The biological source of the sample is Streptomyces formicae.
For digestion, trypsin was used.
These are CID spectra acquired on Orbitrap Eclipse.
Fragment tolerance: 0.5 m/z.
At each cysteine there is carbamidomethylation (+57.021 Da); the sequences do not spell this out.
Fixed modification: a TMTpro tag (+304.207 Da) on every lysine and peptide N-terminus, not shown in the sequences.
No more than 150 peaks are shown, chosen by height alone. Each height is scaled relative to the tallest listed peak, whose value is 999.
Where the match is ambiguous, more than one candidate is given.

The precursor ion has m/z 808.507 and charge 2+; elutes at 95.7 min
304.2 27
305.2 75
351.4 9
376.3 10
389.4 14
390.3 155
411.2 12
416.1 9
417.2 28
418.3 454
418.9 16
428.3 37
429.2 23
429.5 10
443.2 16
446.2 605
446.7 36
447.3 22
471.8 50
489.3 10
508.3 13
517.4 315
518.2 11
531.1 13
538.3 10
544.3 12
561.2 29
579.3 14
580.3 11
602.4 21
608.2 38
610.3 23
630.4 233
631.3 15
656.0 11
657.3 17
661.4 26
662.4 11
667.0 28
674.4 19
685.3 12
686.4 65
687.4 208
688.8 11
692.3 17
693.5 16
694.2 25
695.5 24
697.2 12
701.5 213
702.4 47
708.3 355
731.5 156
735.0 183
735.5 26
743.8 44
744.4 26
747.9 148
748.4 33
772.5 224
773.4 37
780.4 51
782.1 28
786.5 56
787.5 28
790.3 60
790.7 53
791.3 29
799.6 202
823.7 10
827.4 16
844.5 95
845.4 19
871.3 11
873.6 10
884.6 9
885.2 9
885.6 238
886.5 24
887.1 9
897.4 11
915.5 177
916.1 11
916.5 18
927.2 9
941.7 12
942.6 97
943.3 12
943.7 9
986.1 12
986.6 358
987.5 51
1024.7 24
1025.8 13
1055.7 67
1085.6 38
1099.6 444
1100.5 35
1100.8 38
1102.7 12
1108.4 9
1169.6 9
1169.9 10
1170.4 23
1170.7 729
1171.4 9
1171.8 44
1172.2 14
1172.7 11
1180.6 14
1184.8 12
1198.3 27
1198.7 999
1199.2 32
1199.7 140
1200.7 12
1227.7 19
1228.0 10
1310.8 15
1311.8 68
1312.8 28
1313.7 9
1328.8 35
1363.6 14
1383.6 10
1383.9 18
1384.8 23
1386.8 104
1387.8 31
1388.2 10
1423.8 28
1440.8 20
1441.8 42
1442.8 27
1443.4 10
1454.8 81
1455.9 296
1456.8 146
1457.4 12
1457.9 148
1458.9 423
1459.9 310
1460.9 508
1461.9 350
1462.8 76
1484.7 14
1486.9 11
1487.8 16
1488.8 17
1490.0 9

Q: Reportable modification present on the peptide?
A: Nope.

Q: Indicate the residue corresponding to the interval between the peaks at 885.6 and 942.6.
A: That is a gap of 57.0, so it matches glycine (G) (residue mass 57.0).

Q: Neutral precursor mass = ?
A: That works out to 1614.999 Da: (m/z − 1.00728) × 2.

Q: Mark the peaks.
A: 446.2 y4, 561.2 y5 +D, 731.5 y7 +GL, 844.5 y8 +I, 915.5 y9 +A, 986.6 y10 +A, 1099.6 y11 +I, 1198.7 y12 +V, 418.3 b1 +I, 517.4 b2 +V, 630.4 b3 +I, 701.5 b4 +A, 772.5 b5 +A, 885.6 b6 +I, 942.6 b7 +G, 1055.7 b8 +L, 1170.7 b9 +D, 1328.8 b11 +GT, 1441.8 b12 +L, 428.3 y4-H2O, 390.3 a1, 602.4 a3, 799.6 p-H2O++, 631.3 b3 iso1, 702.4 b4 iso1, 773.4 b5 iso1, 845.4 y8 iso1, 886.5 b6 iso1, 987.5 y10 iso1, 1100.5 y11 iso1, 1442.8 b12 iso1

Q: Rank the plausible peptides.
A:
  IVIAAIGLDGTLR (0.99)